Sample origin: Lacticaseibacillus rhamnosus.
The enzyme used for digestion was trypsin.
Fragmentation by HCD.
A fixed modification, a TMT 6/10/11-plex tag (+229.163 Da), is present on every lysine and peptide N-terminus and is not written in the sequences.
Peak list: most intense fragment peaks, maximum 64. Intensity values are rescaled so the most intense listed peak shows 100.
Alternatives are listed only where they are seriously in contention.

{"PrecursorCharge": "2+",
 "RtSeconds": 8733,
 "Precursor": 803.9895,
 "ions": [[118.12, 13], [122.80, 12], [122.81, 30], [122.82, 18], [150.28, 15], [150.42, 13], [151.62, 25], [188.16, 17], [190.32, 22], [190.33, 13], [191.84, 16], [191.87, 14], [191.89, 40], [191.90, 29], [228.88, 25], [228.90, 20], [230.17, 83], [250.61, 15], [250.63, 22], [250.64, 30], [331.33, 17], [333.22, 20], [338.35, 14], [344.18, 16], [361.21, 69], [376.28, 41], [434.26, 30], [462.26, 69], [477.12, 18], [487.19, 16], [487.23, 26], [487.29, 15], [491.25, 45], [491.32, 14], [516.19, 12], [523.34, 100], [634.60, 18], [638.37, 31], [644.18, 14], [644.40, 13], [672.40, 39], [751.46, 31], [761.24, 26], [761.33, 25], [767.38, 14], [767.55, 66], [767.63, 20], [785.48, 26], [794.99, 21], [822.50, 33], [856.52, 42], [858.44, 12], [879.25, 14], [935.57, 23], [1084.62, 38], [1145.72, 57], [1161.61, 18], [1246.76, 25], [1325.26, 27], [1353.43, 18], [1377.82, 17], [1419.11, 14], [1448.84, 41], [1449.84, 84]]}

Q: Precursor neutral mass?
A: Evaluating 2 × (m/z − 1.00728) gives 1605.964 Da.

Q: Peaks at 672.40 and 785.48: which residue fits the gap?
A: Between the peaks lies a gap of 113.08, matching leucine or isoleucine (L/I), for which the residue mass is 113.08.

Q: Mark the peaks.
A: 230.17 = intact tag | 333.22 = a1 | 361.21 = b1 | 376.28 = y1 | 434.26 = a2 | 462.26 = b2 | 523.34 = y2 | 638.37 = y3 | 644.40 = a4 | 672.40 = b4 | 751.46 = y4 | 785.48 = b5 | 794.99 = parent-H2O 2+ | 822.50 = y5 | 856.52 = b6 | 935.57 = y6 | 1084.62 = b8 | 1145.72 = y8 | 1246.76 = y9

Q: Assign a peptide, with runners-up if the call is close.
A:
- MTPIIALDFK 0.99

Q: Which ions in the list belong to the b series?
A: b1, b2, b4, b5, b6 and b8.

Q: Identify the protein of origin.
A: Orotidine 5'-phosphate decarboxylase (pyrF, A0AB74ICQ3), residues 1 to 10.

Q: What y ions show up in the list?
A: y1, y2, y3, y4, y5, y6, y8 and y9.

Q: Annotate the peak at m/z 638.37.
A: m/z 638.37 = y3; the last 3 residues (DFK), charge 1+.